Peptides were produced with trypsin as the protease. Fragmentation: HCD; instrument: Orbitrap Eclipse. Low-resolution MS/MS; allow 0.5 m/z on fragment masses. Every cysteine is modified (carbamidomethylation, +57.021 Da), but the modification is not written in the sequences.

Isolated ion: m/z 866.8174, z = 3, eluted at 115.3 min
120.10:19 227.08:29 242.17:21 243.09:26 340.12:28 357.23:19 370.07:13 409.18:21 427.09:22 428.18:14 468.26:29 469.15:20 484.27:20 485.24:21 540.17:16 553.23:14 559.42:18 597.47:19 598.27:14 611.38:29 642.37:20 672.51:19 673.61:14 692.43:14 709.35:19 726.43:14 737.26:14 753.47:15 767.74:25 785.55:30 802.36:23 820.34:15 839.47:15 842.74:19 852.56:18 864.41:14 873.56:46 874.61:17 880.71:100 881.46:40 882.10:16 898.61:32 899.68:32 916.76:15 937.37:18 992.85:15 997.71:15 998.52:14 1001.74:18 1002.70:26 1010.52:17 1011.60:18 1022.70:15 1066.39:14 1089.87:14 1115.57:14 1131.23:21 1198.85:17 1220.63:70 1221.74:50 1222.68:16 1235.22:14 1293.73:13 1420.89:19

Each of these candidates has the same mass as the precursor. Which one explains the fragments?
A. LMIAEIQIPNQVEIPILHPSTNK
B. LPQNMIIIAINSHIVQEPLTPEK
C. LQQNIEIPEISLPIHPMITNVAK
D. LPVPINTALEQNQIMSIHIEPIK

LQQNIEIPEISLPIHPMITNVAK (C). The matched b and y ions number 0 for A, 1 for B, 15 for C and 2 for D.

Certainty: 99%
Identified fragments: 242.17: b2, 370.07: b3, 484.27: b4, 597.47: b5, 709.35: b6-NH3, 726.43: b6, 767.74: y14^2+, 839.47: b7, 873.56: y8, 874.61: y8 isotope, 880.71: y16^2+, 937.37: y17^2+, 1001.74: y18^2+, 1010.52: y9, 1115.57: y20^2+, 1220.63: y11, 1221.74: y11 isotope, 1420.89: y13